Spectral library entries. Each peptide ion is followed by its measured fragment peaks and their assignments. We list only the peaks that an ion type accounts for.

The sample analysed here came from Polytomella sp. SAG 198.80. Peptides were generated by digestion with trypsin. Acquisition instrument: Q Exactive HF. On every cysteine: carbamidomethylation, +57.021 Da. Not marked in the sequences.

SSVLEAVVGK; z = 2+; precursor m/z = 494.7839
	204.13;17% y2
	256.13;20% b3-H2O
	303.20;28% y3
	413.24;21% VLEA internal
	473.31;20% y5
	602.34;55% y6
	715.43;100% y7
	814.50;17% y8
Match confidence: 99%

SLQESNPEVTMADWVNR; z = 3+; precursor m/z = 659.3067
	173.13;7% a2
	175.12;6% y1
	388.23;6% y3
	458.22;6% b4
	574.30;54% y4
	641.28;16% b6-H2O
	689.33;51% y5
	760.36;83% y6
	885.38;9% b8
	891.41;48% y7
	992.45;100% y8
	1091.52;57% y9
Match confidence: 99%